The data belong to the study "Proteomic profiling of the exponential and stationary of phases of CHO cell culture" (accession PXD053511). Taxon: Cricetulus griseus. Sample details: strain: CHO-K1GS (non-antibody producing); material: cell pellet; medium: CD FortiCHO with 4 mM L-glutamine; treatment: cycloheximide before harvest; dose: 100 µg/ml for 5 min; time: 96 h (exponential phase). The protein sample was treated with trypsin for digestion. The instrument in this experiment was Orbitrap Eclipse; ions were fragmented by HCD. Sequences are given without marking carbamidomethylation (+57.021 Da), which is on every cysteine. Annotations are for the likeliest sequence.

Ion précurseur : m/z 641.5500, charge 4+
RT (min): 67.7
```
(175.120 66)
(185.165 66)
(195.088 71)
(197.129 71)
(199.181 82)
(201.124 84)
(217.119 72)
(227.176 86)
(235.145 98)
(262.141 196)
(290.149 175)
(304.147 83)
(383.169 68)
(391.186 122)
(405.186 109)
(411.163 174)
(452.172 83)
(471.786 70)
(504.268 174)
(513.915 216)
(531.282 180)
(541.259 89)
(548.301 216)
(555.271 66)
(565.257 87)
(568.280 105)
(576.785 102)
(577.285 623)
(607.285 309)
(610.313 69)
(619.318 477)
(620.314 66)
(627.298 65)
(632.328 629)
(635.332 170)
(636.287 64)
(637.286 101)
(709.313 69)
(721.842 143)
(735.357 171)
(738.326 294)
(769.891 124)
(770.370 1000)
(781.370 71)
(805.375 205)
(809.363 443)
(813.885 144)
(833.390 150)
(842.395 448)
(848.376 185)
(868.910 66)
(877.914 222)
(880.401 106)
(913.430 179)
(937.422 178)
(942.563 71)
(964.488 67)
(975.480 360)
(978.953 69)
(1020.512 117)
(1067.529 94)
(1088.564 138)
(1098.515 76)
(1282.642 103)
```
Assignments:
GH internal 195.088
PV internal 197.129
y2 262.141
b6(2+) 304.147
a4 383.169
y3 391.186
b8(2+) 405.186
b4 411.163
PCGH internal 452.172
y4 504.268
y13(3+) 513.915
PCGHI internal 565.257
b6 607.285
y12(2+) 721.842
b7 738.326
y13(2+) 770.370
a8 781.370
y6 805.375
b8 809.363
y14(2+) 813.885
y15-H2O(2+) 833.390
y15(2+) 842.395
y16-H2O(2+) 868.910
y16(2+) 877.914
b9 880.401
y17(2+) 913.430
b10 937.422
y8 975.480
y18(2+) 978.953
y9 1088.564
y11 1282.642
Likeliest peptide: TDGHPVMAAGSPCGHIGLWDLEDK
Match confidence: confident
Modifications: only the fixed ones
Formula: C110H167N31O36S2
Calculated mass: 2562.1631 Da
Cleavages seen: 15 of 23
Species: Cricetulus griseus
Stretches of unproven order: T1-H4, P5-V6, G14-H15, G17-L18, W19-D20, D23-K24